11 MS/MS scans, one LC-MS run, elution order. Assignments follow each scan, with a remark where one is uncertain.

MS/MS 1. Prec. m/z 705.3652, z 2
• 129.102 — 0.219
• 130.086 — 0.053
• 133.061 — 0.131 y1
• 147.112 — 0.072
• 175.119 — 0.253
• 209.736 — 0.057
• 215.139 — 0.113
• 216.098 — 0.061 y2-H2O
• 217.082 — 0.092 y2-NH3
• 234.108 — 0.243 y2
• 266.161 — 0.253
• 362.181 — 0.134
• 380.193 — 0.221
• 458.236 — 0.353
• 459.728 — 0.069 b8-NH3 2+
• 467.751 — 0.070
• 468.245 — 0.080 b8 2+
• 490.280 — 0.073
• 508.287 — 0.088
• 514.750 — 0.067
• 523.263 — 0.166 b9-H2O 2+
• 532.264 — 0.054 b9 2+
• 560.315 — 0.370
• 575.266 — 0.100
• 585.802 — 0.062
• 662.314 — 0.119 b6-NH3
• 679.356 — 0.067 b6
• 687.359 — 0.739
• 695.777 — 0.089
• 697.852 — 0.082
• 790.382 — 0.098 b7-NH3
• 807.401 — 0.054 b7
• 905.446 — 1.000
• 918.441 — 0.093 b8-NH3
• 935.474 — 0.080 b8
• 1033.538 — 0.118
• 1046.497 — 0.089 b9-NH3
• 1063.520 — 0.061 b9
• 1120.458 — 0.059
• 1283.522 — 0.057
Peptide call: QTIAHQQQQLTN
How sure: very strong, 99%
PTMs: none; Explained intensity: 25%; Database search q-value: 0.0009; From protein: Poly(U)-binding-splicing factor PUF60 (PUF60, Q9UHX1); Organism: Homo sapiens

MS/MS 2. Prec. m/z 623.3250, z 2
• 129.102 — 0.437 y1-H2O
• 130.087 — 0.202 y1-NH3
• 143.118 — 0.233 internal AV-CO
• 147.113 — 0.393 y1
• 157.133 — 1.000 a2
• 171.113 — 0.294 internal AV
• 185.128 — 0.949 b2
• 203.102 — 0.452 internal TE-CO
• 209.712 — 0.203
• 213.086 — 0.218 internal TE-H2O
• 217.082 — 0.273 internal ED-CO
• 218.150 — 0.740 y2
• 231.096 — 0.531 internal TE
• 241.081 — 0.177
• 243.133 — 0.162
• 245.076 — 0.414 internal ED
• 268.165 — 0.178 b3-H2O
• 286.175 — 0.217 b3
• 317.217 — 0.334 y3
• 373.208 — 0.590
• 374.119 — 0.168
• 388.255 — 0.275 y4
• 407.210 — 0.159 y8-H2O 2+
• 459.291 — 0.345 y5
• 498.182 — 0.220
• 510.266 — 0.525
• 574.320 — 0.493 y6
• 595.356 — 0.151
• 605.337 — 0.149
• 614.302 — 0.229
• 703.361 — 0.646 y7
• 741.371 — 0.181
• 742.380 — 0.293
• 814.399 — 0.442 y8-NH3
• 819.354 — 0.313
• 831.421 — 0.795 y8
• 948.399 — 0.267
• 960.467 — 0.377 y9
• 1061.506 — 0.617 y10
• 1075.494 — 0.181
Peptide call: LATEQEDAAVAK
How sure: very strong, 99%
PTMs: none; Explained intensity: 74%; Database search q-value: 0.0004; From protein: Ribosome-binding protein 1 (RRBP1, Q9P2E9); Organism: Homo sapiens

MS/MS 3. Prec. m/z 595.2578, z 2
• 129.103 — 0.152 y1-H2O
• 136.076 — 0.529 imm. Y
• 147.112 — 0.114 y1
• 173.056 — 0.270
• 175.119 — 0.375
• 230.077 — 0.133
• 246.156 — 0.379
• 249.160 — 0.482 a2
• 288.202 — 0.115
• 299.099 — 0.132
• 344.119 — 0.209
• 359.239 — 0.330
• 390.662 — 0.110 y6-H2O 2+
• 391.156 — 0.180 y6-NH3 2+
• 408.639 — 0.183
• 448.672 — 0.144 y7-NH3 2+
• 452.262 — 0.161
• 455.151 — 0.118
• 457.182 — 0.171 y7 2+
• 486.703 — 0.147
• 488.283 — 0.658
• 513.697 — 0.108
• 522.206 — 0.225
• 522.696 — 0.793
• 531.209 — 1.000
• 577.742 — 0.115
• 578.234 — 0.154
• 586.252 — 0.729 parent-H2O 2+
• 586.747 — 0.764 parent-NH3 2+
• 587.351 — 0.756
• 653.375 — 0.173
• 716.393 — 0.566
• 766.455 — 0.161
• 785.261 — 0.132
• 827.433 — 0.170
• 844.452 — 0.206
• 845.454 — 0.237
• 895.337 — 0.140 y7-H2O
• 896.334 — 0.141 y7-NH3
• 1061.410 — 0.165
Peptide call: YIDQEELNK + a calcium ion in place of two protons (+37.947 Da) (site open)
How sure: very weak, 25%
Next best: something else, moderate, 75%

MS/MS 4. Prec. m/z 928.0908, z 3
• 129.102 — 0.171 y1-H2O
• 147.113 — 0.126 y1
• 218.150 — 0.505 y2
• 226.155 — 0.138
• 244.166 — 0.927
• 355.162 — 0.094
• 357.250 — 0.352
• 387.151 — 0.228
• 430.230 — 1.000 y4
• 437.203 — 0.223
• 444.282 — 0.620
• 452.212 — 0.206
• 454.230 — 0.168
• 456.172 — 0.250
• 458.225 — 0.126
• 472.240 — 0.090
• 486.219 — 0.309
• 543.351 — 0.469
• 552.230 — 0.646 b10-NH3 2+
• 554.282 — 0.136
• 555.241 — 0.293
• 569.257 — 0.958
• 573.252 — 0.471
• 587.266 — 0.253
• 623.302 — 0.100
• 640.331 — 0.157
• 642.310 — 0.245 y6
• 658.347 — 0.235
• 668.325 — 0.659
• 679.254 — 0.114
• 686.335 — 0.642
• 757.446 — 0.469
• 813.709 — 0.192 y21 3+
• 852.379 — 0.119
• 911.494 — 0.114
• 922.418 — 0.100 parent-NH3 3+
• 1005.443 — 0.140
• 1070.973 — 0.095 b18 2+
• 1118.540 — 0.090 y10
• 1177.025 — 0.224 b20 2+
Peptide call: IDDPTDSKPEDWDKPEHIPDPDAK + a sodium ion in place of a proton (+21.982 Da) (site open)
How sure: weak, 40%
Next best: something else, weak, 60%

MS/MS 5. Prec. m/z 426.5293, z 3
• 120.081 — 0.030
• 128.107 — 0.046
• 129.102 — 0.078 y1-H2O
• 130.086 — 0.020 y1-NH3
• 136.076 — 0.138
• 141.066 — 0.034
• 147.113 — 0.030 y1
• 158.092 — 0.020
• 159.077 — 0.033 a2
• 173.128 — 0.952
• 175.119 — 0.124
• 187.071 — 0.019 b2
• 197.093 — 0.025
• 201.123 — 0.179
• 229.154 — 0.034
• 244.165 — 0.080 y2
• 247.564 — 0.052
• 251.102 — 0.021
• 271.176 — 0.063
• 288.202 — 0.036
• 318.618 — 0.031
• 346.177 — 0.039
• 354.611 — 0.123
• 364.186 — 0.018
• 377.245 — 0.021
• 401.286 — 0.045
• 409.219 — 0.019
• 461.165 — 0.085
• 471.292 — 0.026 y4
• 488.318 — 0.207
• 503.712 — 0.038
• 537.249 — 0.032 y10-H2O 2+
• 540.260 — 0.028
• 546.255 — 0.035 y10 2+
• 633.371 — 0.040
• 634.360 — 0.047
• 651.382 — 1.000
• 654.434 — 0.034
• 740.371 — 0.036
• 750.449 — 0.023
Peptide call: GEGPDVDVNLPK plus a calcium ion in place of two protons (+37.947 Da), site not determined
How sure: weak, 40%
Next best: something else, weak, 60%

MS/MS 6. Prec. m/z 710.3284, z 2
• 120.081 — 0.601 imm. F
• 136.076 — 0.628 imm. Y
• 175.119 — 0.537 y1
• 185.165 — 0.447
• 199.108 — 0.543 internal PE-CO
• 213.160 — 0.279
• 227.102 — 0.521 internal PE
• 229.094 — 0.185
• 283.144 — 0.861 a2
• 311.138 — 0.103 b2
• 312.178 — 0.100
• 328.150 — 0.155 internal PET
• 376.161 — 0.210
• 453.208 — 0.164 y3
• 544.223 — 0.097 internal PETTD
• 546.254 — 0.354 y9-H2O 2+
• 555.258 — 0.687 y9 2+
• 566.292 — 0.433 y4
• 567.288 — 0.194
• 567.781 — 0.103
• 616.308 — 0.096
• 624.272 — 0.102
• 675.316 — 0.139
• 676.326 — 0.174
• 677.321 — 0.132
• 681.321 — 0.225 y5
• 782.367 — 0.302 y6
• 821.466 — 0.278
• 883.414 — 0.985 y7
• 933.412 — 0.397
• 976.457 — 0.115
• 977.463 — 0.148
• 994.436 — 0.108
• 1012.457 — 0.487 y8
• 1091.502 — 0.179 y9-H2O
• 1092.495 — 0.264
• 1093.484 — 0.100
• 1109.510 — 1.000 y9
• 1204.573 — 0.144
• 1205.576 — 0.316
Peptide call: FYPETTDIYDR
How sure: very strong, 99%
PTMs: none; Explained intensity: 69%; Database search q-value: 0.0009; From protein: Ras GTPase-activating-like protein IQGAP1 (IQGAP1, P46940); Organism: Homo sapiens

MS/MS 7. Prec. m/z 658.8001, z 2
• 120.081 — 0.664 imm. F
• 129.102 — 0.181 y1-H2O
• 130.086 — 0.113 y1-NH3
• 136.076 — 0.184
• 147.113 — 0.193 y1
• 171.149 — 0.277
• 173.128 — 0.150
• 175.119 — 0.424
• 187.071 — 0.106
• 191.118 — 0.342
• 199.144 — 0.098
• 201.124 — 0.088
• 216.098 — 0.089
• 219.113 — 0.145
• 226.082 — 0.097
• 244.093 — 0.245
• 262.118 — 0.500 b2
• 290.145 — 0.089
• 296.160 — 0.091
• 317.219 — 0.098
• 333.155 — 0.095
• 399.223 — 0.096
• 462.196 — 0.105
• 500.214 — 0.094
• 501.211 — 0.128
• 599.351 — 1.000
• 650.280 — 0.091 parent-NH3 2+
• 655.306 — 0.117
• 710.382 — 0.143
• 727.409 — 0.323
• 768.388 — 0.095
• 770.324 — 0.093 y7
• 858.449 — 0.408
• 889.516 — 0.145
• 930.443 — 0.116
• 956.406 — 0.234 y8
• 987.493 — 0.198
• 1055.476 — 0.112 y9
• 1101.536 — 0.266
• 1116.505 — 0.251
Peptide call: FNVWDTAGQEK plus a sodium ion in place of a proton (+21.982 Da), site not determined
How sure: weak, 40%
Next best: something else, weak, 60%

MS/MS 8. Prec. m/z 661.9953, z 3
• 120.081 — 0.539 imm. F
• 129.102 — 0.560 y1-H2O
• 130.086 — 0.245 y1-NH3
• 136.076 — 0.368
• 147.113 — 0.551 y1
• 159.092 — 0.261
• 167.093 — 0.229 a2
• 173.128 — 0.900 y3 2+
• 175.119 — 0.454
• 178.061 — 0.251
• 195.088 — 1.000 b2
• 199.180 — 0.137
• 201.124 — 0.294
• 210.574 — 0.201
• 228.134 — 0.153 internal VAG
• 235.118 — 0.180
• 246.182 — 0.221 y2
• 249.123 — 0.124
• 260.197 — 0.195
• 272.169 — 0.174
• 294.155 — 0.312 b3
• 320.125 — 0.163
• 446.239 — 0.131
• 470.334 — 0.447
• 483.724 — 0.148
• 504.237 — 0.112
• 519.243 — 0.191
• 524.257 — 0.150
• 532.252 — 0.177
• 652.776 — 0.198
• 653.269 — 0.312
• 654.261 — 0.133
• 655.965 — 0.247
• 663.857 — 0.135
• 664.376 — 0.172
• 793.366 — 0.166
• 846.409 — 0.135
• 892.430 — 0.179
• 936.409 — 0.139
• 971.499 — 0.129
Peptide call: GHVFEESQVAGTPMFVVK plus a sodium ion in place of a proton (+21.982 Da), site not determined
How sure: very weak, 35%
Next best: something else, moderate, 65%

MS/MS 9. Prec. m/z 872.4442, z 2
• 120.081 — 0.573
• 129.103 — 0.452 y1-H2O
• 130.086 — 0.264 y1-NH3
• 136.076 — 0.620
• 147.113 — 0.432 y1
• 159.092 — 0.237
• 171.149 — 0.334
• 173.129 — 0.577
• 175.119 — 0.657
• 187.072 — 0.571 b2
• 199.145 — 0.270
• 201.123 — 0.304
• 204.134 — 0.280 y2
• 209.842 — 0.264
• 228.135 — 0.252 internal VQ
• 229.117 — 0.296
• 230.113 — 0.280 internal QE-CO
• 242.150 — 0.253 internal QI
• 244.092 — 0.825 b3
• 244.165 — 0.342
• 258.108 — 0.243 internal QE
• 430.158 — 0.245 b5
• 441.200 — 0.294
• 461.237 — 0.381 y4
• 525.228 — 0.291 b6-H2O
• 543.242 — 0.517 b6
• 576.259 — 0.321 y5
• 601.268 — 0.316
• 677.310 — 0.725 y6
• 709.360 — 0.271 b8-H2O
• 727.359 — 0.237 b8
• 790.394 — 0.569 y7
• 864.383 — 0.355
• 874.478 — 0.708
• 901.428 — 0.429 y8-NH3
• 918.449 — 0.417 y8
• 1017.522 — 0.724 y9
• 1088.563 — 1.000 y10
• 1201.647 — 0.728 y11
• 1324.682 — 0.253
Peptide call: DAGEGLLAVQITDQEGK
How sure: very strong, 99%
PTMs: none; Explained intensity: 63%; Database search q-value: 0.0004; From protein: Filamin-B (FLNB, O75369); Organism: Homo sapiens

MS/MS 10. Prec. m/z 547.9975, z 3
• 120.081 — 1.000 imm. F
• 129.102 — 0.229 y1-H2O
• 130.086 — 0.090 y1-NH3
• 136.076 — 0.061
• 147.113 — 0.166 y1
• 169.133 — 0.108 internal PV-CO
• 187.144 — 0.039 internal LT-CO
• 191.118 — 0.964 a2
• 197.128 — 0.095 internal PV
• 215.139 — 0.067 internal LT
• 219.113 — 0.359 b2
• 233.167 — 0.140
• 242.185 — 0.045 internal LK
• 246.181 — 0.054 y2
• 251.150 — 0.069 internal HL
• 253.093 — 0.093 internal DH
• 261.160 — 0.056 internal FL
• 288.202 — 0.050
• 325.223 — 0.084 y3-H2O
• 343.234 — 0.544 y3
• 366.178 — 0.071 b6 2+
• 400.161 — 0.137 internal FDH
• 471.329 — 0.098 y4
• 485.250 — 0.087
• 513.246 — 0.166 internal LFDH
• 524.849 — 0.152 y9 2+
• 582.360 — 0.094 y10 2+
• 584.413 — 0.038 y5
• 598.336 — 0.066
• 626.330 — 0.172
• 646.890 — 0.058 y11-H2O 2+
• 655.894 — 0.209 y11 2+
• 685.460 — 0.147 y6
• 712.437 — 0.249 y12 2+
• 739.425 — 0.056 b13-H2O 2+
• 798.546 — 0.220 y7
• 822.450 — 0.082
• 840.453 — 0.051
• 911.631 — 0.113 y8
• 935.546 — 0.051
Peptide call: AFLFDHLLTLKPVK
How sure: very strong, 99%
PTMs: none; Explained intensity: 89%; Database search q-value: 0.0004; From protein: Eukaryotic translation initiation factor 3 subunit M (EIF3M, Q7L2H7); Organism: Homo sapiens

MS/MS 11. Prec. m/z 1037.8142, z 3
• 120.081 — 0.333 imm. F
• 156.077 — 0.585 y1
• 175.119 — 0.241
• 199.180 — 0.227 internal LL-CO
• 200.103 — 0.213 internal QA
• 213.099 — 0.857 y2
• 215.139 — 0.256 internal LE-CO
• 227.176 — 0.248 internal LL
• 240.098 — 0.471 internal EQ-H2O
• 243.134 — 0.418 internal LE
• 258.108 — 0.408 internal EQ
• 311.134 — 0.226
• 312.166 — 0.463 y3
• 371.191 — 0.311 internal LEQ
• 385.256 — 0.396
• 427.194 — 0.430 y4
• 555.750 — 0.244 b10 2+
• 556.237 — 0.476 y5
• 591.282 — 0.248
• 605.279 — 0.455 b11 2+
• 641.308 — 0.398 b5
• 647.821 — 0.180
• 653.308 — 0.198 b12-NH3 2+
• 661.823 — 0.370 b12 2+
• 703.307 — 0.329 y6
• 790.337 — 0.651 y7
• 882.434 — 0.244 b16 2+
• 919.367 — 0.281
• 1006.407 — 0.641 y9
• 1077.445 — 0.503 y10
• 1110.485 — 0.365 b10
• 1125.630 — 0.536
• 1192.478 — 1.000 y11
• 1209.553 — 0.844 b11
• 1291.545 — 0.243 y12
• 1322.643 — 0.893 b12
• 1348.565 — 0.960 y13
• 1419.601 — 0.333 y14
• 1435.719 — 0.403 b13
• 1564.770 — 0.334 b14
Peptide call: FLNEHPGGEEVLLEQAGVDASESFEDVGH
How sure: very strong, 99%
PTMs: none; Explained intensity: 88%; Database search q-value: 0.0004; From protein: Cytochrome b5 type B (CYB5B, O43169); Organism: Homo sapiens

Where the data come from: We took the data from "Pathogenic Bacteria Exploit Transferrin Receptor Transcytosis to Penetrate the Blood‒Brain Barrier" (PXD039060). This sample is of Homo sapiens origin. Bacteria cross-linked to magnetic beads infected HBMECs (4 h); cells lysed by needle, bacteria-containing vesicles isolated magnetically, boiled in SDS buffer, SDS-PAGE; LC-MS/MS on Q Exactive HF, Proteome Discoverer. Proteins were cut into peptides with trypsin. The spectra come from Q Exactive HF, and fragmentation was by HCD.